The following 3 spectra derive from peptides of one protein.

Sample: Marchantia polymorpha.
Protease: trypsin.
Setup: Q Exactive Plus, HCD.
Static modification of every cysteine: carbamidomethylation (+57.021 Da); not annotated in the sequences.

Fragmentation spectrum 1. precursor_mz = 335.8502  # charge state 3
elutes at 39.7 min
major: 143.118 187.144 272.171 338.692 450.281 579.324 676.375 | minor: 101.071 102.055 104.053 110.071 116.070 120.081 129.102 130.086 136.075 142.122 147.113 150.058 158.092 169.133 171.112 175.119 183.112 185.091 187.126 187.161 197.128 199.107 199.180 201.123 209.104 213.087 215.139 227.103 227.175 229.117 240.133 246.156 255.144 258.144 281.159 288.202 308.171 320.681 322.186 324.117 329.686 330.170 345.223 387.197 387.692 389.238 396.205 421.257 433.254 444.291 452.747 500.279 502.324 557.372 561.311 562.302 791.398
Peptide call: TIDPEKFR
Probability: 0.99
Interpreted peaks:
mz,ion
175.12,y1
322.19,y2
450.28,y3
579.32,y4
676.38,y5
338.69,y5^2+
791.40,y6
396.21,y6^2+
452.75,y7^2+
215.14,b2
158.09,y1-17
433.25,y3-17
561.31,y4-18
562.30,y4-17
281.16,y4-18^2+
329.69,y5-18^2+
387.20,y6-18^2+
387.69,y6-17^2+
197.13,b2-18
187.14,a2
185.09,internal-DP-28
199.11,internal-PE-28
201.12,internal-ID-28
213.09,internal-DP
227.10,internal-PE
229.12,internal-ID
240.13,internal-EK-18
258.14,internal-EK
102.06,imm E
120.08,imm F

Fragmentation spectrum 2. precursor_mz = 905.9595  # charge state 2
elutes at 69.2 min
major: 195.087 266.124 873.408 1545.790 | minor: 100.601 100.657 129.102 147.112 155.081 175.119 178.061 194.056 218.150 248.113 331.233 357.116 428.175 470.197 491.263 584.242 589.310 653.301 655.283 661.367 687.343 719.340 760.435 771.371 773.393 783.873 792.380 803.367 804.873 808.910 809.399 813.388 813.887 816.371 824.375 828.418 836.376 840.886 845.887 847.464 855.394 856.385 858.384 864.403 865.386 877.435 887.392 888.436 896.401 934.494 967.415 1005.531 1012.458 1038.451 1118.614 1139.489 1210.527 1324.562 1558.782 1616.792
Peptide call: GHAPTNDIASSVGICIAK
Probability: 0.99
Interpreted peaks:
mz,ion
147.11,y1
218.15,y2
331.23,y3
491.26,y4
661.37,y6
760.44,y7
847.46,y8
934.49,y9
1005.53,y10
1118.61,y11
1545.79,y15
773.39,y15^2+
808.91,y16^2+
877.44,y17^2+
195.09,b2
266.12,b3
129.10,y1-18
248.11,b3-18
428.18,internal-PTND

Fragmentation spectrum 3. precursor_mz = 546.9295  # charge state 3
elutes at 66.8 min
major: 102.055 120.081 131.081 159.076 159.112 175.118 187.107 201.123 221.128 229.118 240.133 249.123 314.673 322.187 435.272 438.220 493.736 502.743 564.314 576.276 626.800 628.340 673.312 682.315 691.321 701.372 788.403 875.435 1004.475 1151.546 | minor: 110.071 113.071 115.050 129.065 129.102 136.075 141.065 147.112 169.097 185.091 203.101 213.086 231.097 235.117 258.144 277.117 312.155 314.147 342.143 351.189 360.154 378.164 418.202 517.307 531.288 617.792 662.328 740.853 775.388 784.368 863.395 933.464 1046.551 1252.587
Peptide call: ASVETFESSHEIFR
Probability: 0.99
Interpreted peaks:
mz,ion
175.12,y1
322.19,y2
435.27,y3
564.31,y4
701.37,y5
351.19,y5^2+
788.40,y6
875.44,y7
438.22,y7^2+
1004.48,y8
502.74,y8^2+
1151.55,y9
576.28,y9^2+
1252.59,y10
626.80,y10^2+
691.32,y11^2+
740.85,y12^2+
784.37,y13^2+
159.08,b2
258.14,b3
493.74,y8-18^2+
617.79,y10-18^2+
682.32,y11-18^2+
141.07,b2-18
240.13,b3-18
131.08,a2
159.11,internal-SV-28
169.10,internal-SV-18
187.11,internal-SV
201.12,internal-VE-28
203.10,internal-ET-28
213.09,internal-ET-18
221.13,internal-TF-28
229.12,internal-VE
231.10,internal-ET
249.12,internal-TF
277.12,internal-FE
360.15,internal-ETF-18
378.16,internal-ETF
102.06,imm E
110.07,imm H
120.08,imm F

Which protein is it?
Pathogen-related protein (AXG93_2623s1010, A0A176VDQ5).

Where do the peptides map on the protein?
TIDPEKFR (91-98), ASVETFESSHEIFR (135-148), GHAPTNDIASSVGICIAK (185-202).

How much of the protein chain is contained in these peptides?
16% of the protein: 40 of 252 residues.